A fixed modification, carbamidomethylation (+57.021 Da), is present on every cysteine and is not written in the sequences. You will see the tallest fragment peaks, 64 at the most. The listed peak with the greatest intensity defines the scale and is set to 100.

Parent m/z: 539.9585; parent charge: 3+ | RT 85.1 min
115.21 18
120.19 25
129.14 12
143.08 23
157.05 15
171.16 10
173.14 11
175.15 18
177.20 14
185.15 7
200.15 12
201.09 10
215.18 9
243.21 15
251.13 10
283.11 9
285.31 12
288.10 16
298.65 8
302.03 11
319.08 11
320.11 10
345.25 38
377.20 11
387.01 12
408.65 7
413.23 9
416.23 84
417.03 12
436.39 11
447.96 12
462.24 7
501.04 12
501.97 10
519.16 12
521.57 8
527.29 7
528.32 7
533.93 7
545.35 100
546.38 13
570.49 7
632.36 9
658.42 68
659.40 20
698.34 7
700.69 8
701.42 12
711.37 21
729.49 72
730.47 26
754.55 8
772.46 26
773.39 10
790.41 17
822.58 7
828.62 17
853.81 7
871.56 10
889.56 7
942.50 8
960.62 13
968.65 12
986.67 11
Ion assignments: y1 +R at 175.15, y2 +L at 288.10, y3 +G at 345.25, y3 2+ at 173.14, y4 +A at 416.23, y5 +E at 545.35, y6 +L at 658.42, y7 +A at 729.49, y8 +V at 828.62, y10 +GT at 986.67, b2 +AA at 143.08, b3 +G at 200.15, b6 +FGD at 519.16, b7 +I at 632.36, b9 +GT at 790.41, b10 +V at 889.56, b11 +A at 960.62, y5-H2O at 527.29, b10-H2O 2+ at 436.39, b11-H2O at 942.50, a2 at 115.21, precursor-H2O 3+ at 533.93, imm. F at 120.19, y4 iso1 at 417.03, y5 iso1 at 546.38, y6 iso1 at 659.40, y7 iso1 at 730.47
Top hit: AAGFGDIGTVALEAGLR - 0.99
Modifications: none | Formula: C71H116N20O23 | Precursor error: +0.9 ppm | Bond coverage: 12 of 16 | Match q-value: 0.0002 | Precursor neutral mass: 1616.854 Da | Order not fixed by the main ion series: F4-D6, G8-T9

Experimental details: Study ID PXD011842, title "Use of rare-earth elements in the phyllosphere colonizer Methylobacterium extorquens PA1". Sample from Methylorubrum extorquens PA1. Experimental condition: strain: PA1; material: bacterial cells. The peptides come from proteins digested with trypsin. Mass spectrometer Orbitrap Fusion, fragmentation HCD. Expect fragment mass errors of up to 0.5 m/z.